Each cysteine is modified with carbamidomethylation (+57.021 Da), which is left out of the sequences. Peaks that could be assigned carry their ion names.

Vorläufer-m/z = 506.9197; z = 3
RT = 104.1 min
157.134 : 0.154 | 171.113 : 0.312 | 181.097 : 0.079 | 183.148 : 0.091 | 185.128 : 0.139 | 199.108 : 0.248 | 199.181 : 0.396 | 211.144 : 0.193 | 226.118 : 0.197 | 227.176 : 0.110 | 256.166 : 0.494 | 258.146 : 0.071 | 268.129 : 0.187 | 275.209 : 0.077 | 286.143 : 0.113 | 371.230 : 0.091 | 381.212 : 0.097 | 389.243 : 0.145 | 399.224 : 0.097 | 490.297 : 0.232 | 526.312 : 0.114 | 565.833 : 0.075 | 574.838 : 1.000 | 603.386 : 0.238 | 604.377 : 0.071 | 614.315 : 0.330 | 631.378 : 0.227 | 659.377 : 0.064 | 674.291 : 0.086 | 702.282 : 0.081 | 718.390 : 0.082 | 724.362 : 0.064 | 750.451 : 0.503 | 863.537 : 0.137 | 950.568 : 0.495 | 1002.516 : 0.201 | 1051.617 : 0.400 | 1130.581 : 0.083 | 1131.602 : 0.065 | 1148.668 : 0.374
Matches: no confident match

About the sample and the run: The sample was prepared from Homo sapiens. Proteolysis was carried out with trypsin. Spectra were acquired by HCD fragmentation; the instrument was Orbitrap Exploris 480.